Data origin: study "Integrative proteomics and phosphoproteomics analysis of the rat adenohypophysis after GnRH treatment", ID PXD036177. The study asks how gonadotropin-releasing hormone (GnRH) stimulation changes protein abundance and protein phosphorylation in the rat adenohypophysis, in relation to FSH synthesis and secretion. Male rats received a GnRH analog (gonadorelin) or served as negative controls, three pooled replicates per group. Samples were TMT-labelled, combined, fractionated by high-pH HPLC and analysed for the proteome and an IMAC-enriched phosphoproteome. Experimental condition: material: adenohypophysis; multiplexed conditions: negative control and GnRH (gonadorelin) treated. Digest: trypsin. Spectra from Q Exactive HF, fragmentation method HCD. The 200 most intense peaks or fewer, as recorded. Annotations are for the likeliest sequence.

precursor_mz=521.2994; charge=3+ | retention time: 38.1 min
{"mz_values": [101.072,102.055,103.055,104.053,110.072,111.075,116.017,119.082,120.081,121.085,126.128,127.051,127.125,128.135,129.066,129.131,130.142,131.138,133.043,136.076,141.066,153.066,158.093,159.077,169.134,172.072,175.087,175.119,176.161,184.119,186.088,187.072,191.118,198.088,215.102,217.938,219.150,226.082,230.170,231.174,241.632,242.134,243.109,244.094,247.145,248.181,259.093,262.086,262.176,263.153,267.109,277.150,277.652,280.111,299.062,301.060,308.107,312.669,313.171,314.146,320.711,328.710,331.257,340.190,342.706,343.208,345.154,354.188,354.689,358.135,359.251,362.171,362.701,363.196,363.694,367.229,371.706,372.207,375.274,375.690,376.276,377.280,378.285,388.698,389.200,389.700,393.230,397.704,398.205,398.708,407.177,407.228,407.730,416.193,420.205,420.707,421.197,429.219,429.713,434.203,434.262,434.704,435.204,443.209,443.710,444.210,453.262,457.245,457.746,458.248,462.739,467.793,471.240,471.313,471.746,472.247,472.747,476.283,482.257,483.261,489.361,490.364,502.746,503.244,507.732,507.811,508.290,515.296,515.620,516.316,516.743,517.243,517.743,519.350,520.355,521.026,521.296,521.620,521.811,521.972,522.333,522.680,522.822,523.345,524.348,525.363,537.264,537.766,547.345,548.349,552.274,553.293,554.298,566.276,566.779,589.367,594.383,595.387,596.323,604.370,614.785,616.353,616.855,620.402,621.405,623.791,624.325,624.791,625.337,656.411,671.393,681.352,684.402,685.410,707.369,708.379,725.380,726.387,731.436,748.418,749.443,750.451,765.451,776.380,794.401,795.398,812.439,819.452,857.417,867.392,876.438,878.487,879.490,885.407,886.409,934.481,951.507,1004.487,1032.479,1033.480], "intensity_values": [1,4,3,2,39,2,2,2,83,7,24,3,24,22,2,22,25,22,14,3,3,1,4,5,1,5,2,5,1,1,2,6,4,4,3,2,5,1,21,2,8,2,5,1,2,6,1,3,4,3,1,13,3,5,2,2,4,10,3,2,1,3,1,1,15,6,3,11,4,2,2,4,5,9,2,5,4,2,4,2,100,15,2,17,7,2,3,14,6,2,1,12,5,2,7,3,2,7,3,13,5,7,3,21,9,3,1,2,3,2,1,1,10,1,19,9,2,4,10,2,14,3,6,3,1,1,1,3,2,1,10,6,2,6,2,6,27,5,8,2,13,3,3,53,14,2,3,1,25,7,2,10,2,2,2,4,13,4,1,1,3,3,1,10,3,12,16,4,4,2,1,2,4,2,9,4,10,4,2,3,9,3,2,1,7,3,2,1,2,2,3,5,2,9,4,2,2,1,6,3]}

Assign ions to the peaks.
m/z 376.276: y1
m/z 120.081: F immonium
m/z 110.072: H immonium
m/z 521.296: prec^3+
m/z 130.142: reporter
m/z 547.345: b3
m/z 126.128: reporter
m/z 127.125: reporter
m/z 131.138: reporter
m/z 128.135: reporter
m/z 129.131: reporter
m/z 230.170: cleaved tag
m/z 471.746: b6^2+
m/z 377.280: y1 isotope
m/z 342.706: b4^2+
m/z 489.361: y2
m/z 407.228: b5^2+
m/z 620.402: y3
m/z 472.247: b6^2+ isotope
m/z 749.443: y4
m/z 121.085: F immonium isotope
m/z 548.349: b3 isotope
m/z 519.350: a3
m/z 343.208: b4^2+ isotope
m/z 434.262: b2
m/z 878.487: y5
m/z 407.730: b5^2+ isotope
m/z 102.055: E immonium
m/z 684.402: b4
m/z 490.364: y2 isotope
m/z 750.451: y4 isotope
m/z 515.296: prec-H2O^3+
m/z 621.405: y3 isotope
m/z 537.264: b7^2+
m/z 472.747: b6^2+ 2nd isotope
m/z 879.490: y5 isotope
m/z 231.174: cleaved tag isotope
m/z 111.075: H immonium isotope
m/z 515.620: prec-NH3^3+
m/z 359.251: y1-NH3
m/z 731.436: y4-H2O
m/z 685.410: b4 isotope
m/z 104.053: M immonium
m/z 378.285: y1 2nd isotope
m/z 520.355: a3 isotope
m/z 656.411: a4
m/z 259.093: internal-EE
m/z 267.109: internal-HE
m/z 537.766: b7^2+ isotope
m/z 462.739: b6-H2O^2+

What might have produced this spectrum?
1. [TMT6plex]-FGIHEEMLK[TMT6plex]: 0.99

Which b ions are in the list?
b2, b3, b4, b5, b6 and b7.

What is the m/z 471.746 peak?
It is b6^2+ at m/z 471.746: the first 6 residues (FGIHEE), charge 2+.